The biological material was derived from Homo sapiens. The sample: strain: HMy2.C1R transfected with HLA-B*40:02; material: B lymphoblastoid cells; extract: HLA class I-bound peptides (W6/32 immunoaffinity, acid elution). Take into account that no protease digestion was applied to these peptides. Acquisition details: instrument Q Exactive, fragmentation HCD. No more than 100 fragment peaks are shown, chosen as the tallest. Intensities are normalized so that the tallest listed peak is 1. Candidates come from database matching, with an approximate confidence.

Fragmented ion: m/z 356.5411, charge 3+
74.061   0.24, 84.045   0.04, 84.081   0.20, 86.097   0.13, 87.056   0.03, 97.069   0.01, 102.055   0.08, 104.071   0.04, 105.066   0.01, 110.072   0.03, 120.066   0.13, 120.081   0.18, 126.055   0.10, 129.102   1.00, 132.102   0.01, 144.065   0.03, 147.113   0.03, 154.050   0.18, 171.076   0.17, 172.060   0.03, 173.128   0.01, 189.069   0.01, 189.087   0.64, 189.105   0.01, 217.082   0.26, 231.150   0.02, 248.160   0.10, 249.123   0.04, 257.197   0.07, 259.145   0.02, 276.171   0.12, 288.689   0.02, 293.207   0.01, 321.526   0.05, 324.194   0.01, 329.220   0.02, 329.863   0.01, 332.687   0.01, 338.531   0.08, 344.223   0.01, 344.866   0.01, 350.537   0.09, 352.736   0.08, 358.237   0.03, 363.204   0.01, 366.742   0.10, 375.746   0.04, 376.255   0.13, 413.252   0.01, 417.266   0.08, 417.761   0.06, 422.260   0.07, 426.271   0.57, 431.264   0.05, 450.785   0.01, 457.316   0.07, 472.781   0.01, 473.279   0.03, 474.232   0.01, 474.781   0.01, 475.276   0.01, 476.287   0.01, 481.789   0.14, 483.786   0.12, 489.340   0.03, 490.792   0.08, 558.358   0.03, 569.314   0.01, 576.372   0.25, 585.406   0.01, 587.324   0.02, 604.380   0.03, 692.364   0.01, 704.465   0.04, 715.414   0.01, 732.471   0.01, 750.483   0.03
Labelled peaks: y(1) +T at 120.066 | y(2) +K at 248.160 | y(3) +K at 376.255 | y(4) +I at 489.340 | y(5) +S at 576.372 | y(5)^2+ at 288.689 | y(6) +K at 704.465 | y(6)^2+ at 352.736 | y(7)^2+ +F at 426.271 | y(8)^2+ +E at 490.792 | b(2) +SE at 217.082 | b(6) at 692.364 | b(8)^2+ +KK at 474.781 | y(1)-18 at 102.055 | y(5)-18 at 558.358 | y(6)-17^2+ at 344.223 | y(7)-18^2+ at 417.266 | y(7)-17^2+ at 417.761 | y(8)-18^2+ at 481.789 | b(4)-18 at 474.232 | a(2) at 189.087 | precursor-18^3+ at 350.537 | internal KK at 257.197 | internal FK at 276.171 | internal KSI at 329.220 | internal FKS at 363.204 | internal KSIK at 457.316 | internal FKSI at 476.287 | immonium T at 74.061 | immonium E-18 at 84.045 | immonium K-17 at 84.081 | immonium L/I at 86.097 | immonium F at 120.081
Rank 1: SEFKSIKKT [almost certain]
PTMs: none; Monoisotopic mass: 1066.6023 Da; Backbone bonds with an ion: 8 of 8; Protein's organism: Homo sapiens; Precursor neutral mass: 1066.601 Da; Order taken from the database: none